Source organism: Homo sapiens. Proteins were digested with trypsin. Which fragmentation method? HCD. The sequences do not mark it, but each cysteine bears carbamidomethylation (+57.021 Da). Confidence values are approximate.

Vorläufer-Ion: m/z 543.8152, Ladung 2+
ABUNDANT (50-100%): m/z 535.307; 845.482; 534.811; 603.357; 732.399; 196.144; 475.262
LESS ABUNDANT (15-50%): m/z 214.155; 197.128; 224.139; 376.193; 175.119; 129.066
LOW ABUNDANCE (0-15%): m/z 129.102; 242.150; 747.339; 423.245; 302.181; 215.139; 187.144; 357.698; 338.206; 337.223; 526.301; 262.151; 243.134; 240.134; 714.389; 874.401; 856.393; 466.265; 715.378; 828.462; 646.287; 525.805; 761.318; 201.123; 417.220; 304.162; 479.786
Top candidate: QILEKVNSR - confident, 99%
PTMs: none; Molecular formula: C46H83N15O15; Precursor mass error: -3.2 ppm; Protein match: G protein-coupled receptor kinase 6 (GRK6, P43250); Precursor neutral mass: 1085.616 Da
Peak annotations:
y1	175.119
y2	262.151
y3	376.193
y4	475.262
y5	603.357
y5++	302.181
y6	732.399
y7	845.482
y7++	423.245
y8++	479.786
b2	242.150
y6-H2O	714.389
y6-NH3	715.378
y6-H2O++	357.698
y7-NH3	828.462
b2-H2O	224.139
b3-H2O	337.223
b3-NH3	338.206
b4-H2O	466.265
a2	214.155
prec-H2O++	534.811
prec-NH3++	535.307
int(LE-CO)	215.139
int(LE)	243.134